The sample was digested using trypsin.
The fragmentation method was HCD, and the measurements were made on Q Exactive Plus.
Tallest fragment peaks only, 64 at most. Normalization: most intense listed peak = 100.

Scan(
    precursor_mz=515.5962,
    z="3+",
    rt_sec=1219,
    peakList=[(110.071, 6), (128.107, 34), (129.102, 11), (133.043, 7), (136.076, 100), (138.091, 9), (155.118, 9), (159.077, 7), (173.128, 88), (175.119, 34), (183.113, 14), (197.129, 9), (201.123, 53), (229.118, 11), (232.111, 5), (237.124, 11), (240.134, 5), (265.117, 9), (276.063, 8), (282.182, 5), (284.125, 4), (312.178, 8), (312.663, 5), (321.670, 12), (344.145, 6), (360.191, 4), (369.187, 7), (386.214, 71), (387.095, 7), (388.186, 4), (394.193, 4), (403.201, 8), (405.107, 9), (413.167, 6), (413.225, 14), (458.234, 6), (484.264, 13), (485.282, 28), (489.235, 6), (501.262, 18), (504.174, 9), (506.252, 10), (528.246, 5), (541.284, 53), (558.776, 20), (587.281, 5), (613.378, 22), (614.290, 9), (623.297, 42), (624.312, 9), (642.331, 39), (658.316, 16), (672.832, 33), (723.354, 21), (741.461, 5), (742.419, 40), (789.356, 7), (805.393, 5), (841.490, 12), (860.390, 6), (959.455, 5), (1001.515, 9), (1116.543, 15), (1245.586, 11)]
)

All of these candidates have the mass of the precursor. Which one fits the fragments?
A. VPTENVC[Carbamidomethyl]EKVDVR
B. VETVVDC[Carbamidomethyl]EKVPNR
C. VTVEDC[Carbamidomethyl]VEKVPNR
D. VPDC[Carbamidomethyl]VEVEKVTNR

Pick C, VTVEDC[Carbamidomethyl]VEKVPNR. Ion matches (b and y): 4 for A, 9 for B, 15 for C and 3 for D.

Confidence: 99%
Peaks accounted for:
- Imm-C(cam), 133.043
- a2, 173.128
- y1, 175.119
- b2-H2O, 183.113
- internal VP, 197.129
- b2, 201.123
- internal VE, 229.118
- internal DC[Carbamidomethyl], 276.063
- b3-H2O, 282.182
- internal VED, 344.145
- y3-NH3, 369.187
- y3, 386.214
- internal EDC[Carbamidomethyl]-H2O, 387.095
- internal EDC[Carbamidomethyl], 405.107
- y4, 485.282
- y8^2, 501.262
- internal VEDC[Carbamidomethyl], 504.174
- y9^2, 558.776
- y5, 613.378
- y10-H2O^2, 614.290
- y10^2, 623.297
- y11^2, 672.832
- y12^2, 723.354
- y6, 742.419
- y7, 841.490
- y8, 1001.515
- y9, 1116.543
- y10, 1245.586